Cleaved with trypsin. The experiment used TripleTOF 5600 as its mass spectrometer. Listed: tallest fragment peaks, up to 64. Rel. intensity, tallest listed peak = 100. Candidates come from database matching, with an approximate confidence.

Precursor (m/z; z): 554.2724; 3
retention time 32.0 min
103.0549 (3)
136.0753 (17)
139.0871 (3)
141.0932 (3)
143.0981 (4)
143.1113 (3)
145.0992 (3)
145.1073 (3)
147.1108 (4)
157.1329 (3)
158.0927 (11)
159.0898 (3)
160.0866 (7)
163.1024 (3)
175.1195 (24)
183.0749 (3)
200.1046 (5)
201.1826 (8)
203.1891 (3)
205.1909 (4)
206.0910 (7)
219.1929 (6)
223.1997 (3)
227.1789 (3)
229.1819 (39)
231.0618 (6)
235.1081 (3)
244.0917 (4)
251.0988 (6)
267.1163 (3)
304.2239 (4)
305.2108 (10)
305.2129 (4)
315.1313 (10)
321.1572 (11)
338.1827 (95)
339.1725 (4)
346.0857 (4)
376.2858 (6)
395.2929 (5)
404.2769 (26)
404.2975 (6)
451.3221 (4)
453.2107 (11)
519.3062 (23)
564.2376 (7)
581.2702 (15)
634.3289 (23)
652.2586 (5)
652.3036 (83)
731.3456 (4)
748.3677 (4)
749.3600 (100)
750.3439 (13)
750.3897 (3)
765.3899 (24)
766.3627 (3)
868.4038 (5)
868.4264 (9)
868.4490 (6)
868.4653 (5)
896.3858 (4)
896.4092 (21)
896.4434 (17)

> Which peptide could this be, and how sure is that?
[+304.2054]-VDDDFIAQDYR
Confidence in the match: 0.99

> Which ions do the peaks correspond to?
749.3600 b_4, 338.1827 y_2, 652.3036 y_5, 404.2769 b_1, 765.3899 y_6, 175.1195 y_1, 634.3289 b_3, 519.3062 b_2, 136.0753 imm. Y, 896.4434 b_5, 581.2702 y_4, 158.0927 y_1-NH3, 453.2107 y_3, 321.1572 y_2-NH3, 315.1313 AQD internal, 564.2376 y_4-NH3, 376.2858 a_1, 231.0618 DD internal, 200.1046 AQ internal, 305.2129 whole tag, 244.0917 QD internal, 346.0857 DDD internal, 731.3456 b_4-H2O, 748.3677 y_6-NH3

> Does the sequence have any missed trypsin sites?
It has none.

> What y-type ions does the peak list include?
y1, y2, y3, y4, y5 and y6.

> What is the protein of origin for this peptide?
Fibronectin type-III domain-containing protein (CRLF3, A0ABI8AEA9), residues 288 to 298.